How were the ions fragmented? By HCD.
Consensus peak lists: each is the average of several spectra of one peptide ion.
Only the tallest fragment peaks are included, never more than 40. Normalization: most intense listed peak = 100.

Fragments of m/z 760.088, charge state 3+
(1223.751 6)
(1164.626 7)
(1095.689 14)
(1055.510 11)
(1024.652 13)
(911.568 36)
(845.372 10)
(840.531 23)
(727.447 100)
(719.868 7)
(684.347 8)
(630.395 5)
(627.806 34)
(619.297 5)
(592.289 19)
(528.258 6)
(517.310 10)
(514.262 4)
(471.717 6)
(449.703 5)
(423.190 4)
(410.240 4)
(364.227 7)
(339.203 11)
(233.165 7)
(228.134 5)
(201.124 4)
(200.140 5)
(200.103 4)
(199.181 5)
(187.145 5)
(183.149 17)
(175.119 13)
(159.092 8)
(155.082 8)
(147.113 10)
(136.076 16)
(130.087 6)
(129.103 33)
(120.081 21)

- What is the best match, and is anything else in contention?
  {"KGFHNC(cam)TPIQALALPLTLAGR": "99%"}

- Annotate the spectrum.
  120.08: imm(F), 175.12: y1, 200.10: int(QA), 339.20: int(PIQ), 364.23: y7²⁺, 410.24: int(PIQA), 423.19: b7²⁺, 471.72: b8²⁺, 517.31: y5, 528.26: b9²⁺, 592.29: b10²⁺, 619.30: b11-NH3²⁺, 627.81: b11²⁺, 630.40: y6, 684.35: b12²⁺, 719.87: b13²⁺, 727.45: y7, 840.53: y8, 845.37: b7, 911.57: y9, 1024.65: y10, 1055.51: b9, 1095.69: y11, 1223.75: y12

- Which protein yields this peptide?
  ATP-dependent RNA helicase RhlB (rhlB, P0A8J8), residues 27 to 47.

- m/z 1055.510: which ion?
  The ion b9 gives the peak at m/z 1055.510; it corresponds to the first 9 residues (KGFHNCTPI), charge 1+.

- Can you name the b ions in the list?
  b7, b8, b9, b10, b11, b12 and b13.